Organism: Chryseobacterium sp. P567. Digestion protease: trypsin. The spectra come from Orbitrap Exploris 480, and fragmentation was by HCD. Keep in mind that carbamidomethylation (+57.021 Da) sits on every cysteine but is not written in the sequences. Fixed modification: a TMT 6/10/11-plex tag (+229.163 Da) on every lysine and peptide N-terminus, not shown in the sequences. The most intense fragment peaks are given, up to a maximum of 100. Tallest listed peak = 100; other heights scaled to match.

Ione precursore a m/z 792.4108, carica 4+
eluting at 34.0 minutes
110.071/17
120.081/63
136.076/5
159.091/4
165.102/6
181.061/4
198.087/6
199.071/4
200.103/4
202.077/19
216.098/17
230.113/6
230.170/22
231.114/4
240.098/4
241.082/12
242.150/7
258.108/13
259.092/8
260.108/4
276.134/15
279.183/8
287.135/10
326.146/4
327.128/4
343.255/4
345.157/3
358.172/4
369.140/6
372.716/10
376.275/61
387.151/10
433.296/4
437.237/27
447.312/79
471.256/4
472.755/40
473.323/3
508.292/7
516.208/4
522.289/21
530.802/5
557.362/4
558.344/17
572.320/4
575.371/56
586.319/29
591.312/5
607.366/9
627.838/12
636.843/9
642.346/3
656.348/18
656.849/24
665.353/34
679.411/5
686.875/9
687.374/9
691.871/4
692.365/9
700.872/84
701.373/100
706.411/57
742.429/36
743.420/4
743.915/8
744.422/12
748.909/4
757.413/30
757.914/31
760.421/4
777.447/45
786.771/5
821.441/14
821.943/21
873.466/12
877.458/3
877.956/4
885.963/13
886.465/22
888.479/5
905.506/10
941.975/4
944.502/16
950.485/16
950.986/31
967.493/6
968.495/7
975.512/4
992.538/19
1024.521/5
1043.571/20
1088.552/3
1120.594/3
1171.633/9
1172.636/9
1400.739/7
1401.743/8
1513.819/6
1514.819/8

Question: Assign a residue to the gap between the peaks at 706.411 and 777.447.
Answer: The spacing of 71.036 matches alanine (A), whose residue mass is 71.037.

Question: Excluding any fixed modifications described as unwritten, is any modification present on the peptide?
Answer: Negative.

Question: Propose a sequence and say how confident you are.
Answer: LYTHEAVQTGAIQEEFQSQAMQAK
Est. probability: 99%
Also possible: n/a

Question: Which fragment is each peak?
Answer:
y1	376.275
y2	447.312
y3	575.371
y4	706.411
y5	777.447
y6	905.506
y7	992.538
y8	1120.594
b1	343.255
b3	607.366
b4	744.422
b4^2	372.716
b5	873.466
b5^2	437.237
b6	944.502
b6^2	472.755
b7	1043.571
b7^2	522.289
b8	1171.633
b8^2	586.319
b9^2	636.843
b10^2	665.353
b11	1400.739
b11^2	700.872
b12	1513.819
b12^2	757.413
b13^2	821.441
b14^2	885.963
b15^2	950.485
y3-18	557.362
y3-17	558.344
y5-17	760.421
y6-17	888.479
y7-17	975.512
b9-18^2	627.838
b10-18^2	656.348
b11-18^2	691.871
b11-17^2	692.365
b14-17^2	877.458
b15-17^2	941.975
int QS-18	198.087
int QA	200.103
int QS	216.098
int QT	230.113
int QE-18	240.098
int EE-18	241.082
int IQ	242.150
int QE	258.108
int EE	259.092
int MQ	260.108
int FQ	276.134
int QTG	287.135
int QTGA	358.172
int QEE-18	369.140
int QEE	387.151
imm(H)	110.071
imm(F)	120.081
imm(Y)	136.076
intact tag	230.170
b10-18^2 iso1	656.849
b11^2 iso1	701.373
b12^2 iso1	757.914
b13^2 iso1	821.943
b14-17^2 iso1	877.956
b14^2 iso1	886.465
b15^2 iso1	950.986
b8 iso1	1172.636
b11 iso1	1401.743
b12 iso1	1514.819

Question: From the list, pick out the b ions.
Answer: b1, b3, b4, b5, b6, b7, b8, b9, b10, b11, b12, b13, b14 and b15.

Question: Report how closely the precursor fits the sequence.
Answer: The theoretical value, m/z 792.4115, yields a relative error of -0.9 ppm.

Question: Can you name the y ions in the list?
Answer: y1, y2, y3, y4, y5, y6, y7 and y8.

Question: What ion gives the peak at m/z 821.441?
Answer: What appears at m/z 821.441 is b13^2, namely the first 13 residues (LYTHEAVQTGAIQ), charge 2+.